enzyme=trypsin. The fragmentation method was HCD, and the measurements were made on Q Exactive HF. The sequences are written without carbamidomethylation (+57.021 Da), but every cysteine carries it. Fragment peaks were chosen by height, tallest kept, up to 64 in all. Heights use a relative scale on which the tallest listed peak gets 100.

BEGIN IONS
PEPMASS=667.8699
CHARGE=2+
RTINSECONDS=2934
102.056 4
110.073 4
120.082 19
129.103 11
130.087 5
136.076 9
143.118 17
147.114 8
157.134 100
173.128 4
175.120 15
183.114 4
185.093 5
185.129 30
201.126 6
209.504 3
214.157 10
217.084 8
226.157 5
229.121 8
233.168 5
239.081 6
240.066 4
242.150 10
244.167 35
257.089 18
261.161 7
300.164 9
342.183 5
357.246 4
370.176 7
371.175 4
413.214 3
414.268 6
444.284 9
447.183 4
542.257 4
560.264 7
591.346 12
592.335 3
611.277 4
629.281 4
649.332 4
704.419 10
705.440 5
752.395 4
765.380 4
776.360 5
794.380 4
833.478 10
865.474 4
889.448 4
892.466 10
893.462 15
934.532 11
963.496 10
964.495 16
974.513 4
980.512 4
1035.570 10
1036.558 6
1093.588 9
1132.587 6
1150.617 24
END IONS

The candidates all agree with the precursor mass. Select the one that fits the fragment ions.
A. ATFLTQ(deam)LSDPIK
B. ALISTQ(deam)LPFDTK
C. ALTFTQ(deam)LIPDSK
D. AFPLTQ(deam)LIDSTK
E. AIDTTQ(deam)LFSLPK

Which one? E, AIDTTQ(deam)LFSLPK. Tally of matched b and y ions: 2 for A, 3 for B, 3 for C, 1 for D and 10 for E.

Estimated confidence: 95%
Peaks accounted for: 120.08 F immonium, 129.10 y1-H2O+, 130.09 y1-NH3+, 147.11 y1+, 157.13 a2+, 173.13 int SL-CO, 183.11 int SL-H2O, 185.13 b2+, 201.13 int SL, 217.08 int DT, 226.16 y2-H2O+, 229.12 int ID, 233.17 int LF-CO, 244.17 y2+, 261.16 int LF, 357.25 y3+, 444.28 y4+, 591.35 y5+, 833.48 y7+, 934.53 y8+, 1035.57 y9+, 1132.59 y10-H2O+, 1150.62 y10+